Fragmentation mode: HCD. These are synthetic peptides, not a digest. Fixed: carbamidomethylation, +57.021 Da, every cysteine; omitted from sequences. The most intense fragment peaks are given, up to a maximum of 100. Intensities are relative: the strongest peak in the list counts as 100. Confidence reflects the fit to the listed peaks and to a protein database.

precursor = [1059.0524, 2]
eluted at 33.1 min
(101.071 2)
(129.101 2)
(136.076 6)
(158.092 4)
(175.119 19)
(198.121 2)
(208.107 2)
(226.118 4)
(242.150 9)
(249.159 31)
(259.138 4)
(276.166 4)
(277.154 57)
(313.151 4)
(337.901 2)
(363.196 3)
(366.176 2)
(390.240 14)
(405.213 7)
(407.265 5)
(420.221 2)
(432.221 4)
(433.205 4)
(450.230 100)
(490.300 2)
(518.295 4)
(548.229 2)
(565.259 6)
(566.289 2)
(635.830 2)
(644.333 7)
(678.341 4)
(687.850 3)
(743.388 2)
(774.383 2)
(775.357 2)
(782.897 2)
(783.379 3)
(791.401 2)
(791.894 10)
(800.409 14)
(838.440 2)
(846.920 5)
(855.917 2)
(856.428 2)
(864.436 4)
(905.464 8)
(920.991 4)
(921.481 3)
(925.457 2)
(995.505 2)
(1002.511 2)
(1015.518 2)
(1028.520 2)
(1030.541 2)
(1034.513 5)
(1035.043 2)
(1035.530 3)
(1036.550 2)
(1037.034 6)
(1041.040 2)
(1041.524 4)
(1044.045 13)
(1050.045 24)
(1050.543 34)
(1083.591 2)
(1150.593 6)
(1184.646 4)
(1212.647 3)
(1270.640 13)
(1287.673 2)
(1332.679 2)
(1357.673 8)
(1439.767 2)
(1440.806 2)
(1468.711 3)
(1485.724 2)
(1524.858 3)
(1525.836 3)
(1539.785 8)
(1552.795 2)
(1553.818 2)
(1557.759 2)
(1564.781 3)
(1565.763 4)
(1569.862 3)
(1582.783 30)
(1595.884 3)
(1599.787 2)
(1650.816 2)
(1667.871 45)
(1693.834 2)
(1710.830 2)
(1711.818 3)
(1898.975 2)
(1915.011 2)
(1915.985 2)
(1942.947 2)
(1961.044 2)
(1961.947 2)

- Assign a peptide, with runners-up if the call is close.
  IYIQPQSPREINIDSSTR 0.99

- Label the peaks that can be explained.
  y1 +R	175.119
y2 +T	276.166
y3 +S	363.196
y4 +S	450.230
y5 +D	565.259
y6 +I	678.341
y8 +IN	905.464
y9 +E	1034.513
y11 +PR	1287.673
y11^2	644.333
y12^2 +S	687.850
y14 +PQ	1599.787
y14^2	800.409
y15^2 +Q	864.436
y16^2 +I	920.991
y17^2 +Y	1002.511
b2 +IY	277.154
b3 +I	390.240
b4 +Q	518.295
b9	1083.591
b10 +E	1212.647
b12 +IN	1439.767
b14 +ID	1667.871
b16^2 +SS	921.481
y1-17	158.092
y2-17	259.138
y4-18	432.221
y4-17	433.205
y5-17	548.229
y7-18	774.383
y7-17	775.357
y11-17	1270.640
y11-17^2	635.830
y12-17	1357.673
y13-17	1485.724
y14-17	1582.783
y14-18^2	791.401
y14-17^2	791.894
y15-17	1710.830
y15-17^2	855.917
a2	249.159
a4	490.300
a10	1184.646
precursor-18^2	1050.045
precursor-17^2	1050.543
internal QP-28	198.121
internal QP	226.118
internal IQ	242.150
internal PQS	313.151
internal YIQ	405.213
immonium Q	101.071
immonium Y	136.076

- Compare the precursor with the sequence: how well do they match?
  m/z calculated: 1059.0529. Resulting error: -0.5 ppm.

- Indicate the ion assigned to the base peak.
  The peak at m/z 450.230 is y4: the last 4 residues (SSTR), charge 1+.

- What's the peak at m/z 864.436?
  For m/z 864.436, the assignment is y15^2: the last 15 residues (QPQSPREINIDSSTR), charge 2+.

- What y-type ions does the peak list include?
  y1, y2, y3, y4, y5, y6, y8, y9, y11, y12, y14, y15, y16 and y17.